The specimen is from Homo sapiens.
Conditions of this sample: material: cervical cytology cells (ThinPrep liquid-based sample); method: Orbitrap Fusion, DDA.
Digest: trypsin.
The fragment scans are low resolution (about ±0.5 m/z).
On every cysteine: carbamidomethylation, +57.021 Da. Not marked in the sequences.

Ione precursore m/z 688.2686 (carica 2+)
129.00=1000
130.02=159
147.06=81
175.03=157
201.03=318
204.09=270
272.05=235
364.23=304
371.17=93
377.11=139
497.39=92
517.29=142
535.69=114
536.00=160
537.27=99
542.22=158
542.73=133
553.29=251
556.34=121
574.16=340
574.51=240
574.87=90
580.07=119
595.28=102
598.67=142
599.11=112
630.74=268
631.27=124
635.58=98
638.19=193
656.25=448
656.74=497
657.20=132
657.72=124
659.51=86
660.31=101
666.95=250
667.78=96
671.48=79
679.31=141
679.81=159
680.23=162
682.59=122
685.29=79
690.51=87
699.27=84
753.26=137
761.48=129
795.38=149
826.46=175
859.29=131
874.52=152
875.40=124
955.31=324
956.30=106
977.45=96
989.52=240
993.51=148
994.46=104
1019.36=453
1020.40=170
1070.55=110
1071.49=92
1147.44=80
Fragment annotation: y1 +K at 147.06, y2 +G at 204.09, y3 +C at 364.23, y6 +MGM(ox) at 699.27, y7 +C at 859.29, y8 +C at 1019.36, y9 +K at 1147.44, y9^2 at 574.16, y10^2 +L at 630.74, b4 at 517.29, y1-18 at 129.00, b5-17 at 660.31, a2 at 201.03, precursor-18^2 at 679.31, y8 13C at 1020.40
What it could be:
* DLKCCMGM(ox)CGK (50%)
* DLKCCM(ox)GMCGK (50%)
Protein's organism: Homo sapiens